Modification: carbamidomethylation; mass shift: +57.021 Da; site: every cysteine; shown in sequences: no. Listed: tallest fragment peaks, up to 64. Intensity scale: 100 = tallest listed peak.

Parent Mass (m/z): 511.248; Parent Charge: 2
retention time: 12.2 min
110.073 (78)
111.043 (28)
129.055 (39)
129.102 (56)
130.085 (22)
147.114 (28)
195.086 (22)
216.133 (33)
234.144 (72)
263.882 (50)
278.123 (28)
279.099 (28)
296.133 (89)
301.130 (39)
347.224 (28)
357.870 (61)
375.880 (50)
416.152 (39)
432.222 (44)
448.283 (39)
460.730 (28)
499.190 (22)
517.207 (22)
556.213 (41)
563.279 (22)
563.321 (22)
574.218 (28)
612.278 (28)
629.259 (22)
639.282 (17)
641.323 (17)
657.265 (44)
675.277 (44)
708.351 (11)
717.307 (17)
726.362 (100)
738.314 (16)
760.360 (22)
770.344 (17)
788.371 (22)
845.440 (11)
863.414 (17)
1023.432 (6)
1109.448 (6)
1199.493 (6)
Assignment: TGHYDTLSK - secure
Mods: none; Bonds covered: 7 of 8; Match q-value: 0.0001; Source protein: Protein S100-A12 (S100A12, O77791); Organism: Oryctolagus cuniculus; Observed mass: 1020.481 Da; Order not shown by the fragments: Y4-D5
Annotation:
y1 147.114
y2 234.144
y3 347.224
y4 448.283
y6 726.362
y7 863.414
y7++ 432.222
y8++ 460.730
b3 296.133
b5 574.218
b6 675.277
b7 788.371
y1-H2O 129.102
y1-NH3 130.085
y2-H2O 216.133
y6-H2O 708.351
b3-H2O 278.123
b5-H2O 556.213
b6-H2O 657.265
b7-H2O 770.344
a7 760.360
int(GH) 195.086
int(YD) 279.099
int(HY) 301.130
int(HYDT) 517.207
imm H 110.073

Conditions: organism=Oryctolagus cuniculus cuniculus. Sample details: strain: paternal line R; material: spermatozoa. Enzymatic digestion was performed using trypsin. Instrument: TripleTOF 5600.